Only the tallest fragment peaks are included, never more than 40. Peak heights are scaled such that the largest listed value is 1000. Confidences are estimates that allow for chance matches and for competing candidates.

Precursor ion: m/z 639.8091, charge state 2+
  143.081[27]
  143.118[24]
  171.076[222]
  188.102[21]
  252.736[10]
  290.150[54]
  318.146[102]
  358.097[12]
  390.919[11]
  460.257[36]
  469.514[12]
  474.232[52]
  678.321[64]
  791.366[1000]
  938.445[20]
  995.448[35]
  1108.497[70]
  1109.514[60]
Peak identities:
- y4, 474.232
- y6 +GF, 678.321
- y7 +P[Oxidation], 791.366
- y8 +F, 938.445
- y9 +G, 995.448
- y10 +P[Oxidation], 1108.497
- a2, 143.118
- int P[Oxidation]G-CO, 143.081
- int P[Oxidation]G, 171.076
- int P[Oxidation]GF, 318.146
Matches:
  GLP[Oxidation]GFP[Oxidation]GFP[Oxidation]GER	fair, 75%
  none of these	speculative, 25%

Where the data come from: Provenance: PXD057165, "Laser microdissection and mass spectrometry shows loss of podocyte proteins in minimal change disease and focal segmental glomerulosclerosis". This one is from Homo sapiens. Sample conditions: material: kidney glomeruli (laser-microdissected, FFPE biopsy); clinical group: minimal change disease. The proteins underwent trypsin digestion. These spectra were measured on Q Exactive.